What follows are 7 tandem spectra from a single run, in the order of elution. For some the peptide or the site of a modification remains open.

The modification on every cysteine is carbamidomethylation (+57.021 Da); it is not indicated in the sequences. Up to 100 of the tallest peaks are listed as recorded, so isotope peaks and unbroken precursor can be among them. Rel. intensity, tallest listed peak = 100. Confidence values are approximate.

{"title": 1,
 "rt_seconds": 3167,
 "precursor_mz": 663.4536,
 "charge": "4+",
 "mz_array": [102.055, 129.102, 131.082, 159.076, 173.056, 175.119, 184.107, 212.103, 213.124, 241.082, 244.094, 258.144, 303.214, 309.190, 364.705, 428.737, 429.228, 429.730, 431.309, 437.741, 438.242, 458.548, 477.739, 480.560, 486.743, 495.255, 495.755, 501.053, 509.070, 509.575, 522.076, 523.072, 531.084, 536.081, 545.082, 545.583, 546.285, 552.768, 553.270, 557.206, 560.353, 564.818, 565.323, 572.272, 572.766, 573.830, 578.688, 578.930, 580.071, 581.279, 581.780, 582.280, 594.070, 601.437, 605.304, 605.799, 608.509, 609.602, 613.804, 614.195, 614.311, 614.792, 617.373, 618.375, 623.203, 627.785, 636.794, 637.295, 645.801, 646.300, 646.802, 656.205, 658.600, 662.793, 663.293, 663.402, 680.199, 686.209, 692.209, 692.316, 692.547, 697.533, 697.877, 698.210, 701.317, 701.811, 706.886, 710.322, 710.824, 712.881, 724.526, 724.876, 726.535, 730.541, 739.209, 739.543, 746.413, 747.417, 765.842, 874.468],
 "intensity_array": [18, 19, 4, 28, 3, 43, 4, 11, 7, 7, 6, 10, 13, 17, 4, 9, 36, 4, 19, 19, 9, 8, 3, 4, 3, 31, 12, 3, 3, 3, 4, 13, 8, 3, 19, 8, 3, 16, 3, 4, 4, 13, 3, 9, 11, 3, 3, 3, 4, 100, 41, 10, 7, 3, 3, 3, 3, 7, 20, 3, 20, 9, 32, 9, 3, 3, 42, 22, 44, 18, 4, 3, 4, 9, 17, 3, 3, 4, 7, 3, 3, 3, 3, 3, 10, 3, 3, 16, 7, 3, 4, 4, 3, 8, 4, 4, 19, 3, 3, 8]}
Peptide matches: no confident match

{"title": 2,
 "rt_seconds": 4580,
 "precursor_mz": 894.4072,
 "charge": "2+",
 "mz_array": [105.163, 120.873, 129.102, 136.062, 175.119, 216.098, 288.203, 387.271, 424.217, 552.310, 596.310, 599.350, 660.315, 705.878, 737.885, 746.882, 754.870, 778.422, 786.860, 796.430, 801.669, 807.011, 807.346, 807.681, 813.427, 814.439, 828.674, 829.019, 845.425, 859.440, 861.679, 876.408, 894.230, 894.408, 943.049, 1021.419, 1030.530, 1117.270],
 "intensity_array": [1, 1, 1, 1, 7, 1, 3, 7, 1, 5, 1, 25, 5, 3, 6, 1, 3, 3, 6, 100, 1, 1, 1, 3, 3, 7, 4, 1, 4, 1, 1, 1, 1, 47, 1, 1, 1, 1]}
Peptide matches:
1) T(ph)CVFEKENDPTVLR (speculative)
2) TCVFEKENDPT(ph)VLR (speculative)
What each peak is for the first candidate: 175.119 y1; 288.203 y2; 387.271 y3; 796.430 y7-H2O; 807.346 b13 2+; 814.439 y7; 845.425 precursor-H3PO4 2+; 876.408 b7-H3PO4; 894.408 precursor 2+

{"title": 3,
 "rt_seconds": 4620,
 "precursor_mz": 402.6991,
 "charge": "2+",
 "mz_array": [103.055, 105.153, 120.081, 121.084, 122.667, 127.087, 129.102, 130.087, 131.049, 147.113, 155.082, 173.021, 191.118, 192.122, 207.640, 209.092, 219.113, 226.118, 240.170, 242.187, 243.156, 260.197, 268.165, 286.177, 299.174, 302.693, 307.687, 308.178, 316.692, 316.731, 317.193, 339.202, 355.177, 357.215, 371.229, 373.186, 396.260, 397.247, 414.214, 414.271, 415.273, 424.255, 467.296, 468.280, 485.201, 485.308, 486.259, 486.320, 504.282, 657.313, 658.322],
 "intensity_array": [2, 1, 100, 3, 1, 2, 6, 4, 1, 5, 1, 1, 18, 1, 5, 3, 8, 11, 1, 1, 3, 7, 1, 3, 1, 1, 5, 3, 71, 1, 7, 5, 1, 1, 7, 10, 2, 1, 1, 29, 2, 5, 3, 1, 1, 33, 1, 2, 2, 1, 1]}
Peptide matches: not identified

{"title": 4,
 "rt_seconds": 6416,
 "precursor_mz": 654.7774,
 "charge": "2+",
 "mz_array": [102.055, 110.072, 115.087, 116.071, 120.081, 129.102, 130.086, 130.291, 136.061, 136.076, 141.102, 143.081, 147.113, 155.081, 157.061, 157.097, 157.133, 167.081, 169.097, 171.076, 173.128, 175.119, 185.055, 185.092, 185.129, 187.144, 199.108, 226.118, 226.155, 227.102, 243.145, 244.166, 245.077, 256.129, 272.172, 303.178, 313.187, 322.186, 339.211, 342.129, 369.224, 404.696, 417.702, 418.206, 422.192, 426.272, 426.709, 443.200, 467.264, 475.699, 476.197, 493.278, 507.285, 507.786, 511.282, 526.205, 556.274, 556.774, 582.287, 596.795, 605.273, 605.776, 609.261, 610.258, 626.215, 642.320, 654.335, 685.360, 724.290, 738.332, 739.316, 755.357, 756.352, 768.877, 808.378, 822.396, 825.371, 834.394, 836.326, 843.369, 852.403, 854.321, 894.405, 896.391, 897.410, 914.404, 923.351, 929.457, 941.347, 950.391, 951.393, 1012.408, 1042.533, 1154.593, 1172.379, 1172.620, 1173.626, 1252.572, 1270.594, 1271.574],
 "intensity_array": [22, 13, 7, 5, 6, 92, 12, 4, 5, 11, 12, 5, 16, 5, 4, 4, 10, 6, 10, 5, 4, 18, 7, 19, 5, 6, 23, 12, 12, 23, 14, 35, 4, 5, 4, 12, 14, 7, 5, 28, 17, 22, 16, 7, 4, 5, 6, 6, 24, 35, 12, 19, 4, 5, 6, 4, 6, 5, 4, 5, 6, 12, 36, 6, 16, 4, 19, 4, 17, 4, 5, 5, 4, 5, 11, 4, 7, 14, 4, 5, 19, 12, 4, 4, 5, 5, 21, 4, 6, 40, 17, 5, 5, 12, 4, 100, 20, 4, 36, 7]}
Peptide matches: no reliable match

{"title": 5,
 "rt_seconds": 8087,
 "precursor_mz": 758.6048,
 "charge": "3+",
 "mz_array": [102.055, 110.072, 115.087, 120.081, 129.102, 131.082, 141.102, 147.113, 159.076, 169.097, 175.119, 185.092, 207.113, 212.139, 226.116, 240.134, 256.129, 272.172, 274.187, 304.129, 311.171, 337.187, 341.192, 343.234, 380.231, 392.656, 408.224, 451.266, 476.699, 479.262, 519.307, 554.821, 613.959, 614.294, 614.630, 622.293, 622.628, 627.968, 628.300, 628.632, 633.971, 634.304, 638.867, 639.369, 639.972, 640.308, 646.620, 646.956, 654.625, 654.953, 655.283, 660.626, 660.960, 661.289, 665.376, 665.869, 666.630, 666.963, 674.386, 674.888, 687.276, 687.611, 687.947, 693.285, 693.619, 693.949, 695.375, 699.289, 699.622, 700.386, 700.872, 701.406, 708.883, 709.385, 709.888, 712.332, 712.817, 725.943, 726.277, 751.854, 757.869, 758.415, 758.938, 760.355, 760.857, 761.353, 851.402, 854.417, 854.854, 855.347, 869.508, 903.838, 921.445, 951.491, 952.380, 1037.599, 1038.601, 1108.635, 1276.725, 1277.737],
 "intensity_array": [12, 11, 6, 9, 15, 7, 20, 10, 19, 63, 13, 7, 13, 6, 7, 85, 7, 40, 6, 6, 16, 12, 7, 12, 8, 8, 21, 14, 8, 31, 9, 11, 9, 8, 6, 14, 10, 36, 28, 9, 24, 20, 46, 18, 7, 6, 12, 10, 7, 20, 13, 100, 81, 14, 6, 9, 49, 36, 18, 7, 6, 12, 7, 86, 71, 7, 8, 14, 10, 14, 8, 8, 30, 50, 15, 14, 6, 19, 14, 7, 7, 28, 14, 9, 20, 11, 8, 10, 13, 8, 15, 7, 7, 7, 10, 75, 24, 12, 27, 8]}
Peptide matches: not identified

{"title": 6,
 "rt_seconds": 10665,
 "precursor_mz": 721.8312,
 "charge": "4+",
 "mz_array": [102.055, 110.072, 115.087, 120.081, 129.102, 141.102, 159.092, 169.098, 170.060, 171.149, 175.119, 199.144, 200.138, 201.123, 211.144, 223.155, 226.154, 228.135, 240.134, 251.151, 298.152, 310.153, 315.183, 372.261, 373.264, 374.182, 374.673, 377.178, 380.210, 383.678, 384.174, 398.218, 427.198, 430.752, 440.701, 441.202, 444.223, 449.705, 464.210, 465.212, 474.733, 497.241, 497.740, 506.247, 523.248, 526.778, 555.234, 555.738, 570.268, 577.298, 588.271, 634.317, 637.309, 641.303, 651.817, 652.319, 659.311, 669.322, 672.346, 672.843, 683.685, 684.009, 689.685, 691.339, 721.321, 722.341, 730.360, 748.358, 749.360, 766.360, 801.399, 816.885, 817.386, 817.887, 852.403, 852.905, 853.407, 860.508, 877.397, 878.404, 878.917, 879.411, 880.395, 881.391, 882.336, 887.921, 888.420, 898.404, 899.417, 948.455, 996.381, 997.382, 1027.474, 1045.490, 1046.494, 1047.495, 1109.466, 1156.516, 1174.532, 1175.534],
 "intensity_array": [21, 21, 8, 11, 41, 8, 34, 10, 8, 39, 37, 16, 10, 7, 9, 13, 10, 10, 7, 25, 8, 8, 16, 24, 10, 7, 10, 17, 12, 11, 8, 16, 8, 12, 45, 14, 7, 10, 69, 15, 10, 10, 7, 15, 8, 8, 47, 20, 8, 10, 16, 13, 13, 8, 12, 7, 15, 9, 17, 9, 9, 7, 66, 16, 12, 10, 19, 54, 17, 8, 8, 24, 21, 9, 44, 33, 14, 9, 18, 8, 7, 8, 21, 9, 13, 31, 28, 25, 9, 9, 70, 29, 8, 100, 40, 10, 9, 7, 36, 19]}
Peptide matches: unidentified

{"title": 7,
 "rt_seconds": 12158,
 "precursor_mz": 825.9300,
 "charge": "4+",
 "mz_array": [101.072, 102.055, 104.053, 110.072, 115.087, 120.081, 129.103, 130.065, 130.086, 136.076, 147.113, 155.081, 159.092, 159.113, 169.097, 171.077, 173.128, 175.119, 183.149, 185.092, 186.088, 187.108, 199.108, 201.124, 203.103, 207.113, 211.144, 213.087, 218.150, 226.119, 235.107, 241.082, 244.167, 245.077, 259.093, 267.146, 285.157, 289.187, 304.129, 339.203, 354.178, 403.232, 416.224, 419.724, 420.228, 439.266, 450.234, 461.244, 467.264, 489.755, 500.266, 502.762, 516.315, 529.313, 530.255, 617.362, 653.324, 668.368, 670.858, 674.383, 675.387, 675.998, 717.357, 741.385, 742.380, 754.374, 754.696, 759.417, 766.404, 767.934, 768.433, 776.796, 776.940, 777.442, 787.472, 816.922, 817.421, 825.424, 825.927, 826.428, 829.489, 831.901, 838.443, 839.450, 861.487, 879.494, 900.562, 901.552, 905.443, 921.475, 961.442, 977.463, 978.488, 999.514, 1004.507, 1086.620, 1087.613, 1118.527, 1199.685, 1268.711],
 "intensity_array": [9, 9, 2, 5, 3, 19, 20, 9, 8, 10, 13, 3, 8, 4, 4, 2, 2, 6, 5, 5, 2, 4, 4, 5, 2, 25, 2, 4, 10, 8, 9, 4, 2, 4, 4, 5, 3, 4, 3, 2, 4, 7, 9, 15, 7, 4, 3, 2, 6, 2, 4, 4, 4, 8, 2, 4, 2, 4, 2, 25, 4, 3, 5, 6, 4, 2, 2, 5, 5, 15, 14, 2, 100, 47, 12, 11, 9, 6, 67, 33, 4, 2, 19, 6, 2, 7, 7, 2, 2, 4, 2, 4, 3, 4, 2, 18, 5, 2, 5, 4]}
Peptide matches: unidentified

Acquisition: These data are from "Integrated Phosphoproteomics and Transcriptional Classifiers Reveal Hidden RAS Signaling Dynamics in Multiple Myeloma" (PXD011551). Sample from Homo sapiens. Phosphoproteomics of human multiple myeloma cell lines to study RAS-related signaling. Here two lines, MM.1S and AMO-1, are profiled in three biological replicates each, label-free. The sample: health: multiple myeloma; strain: MM.1S; extract: phosphopeptide enrichment (Fe3+-IMAC). Enzyme: trypsin. Spectra were acquired by HCD fragmentation; the instrument was Q Exactive Plus.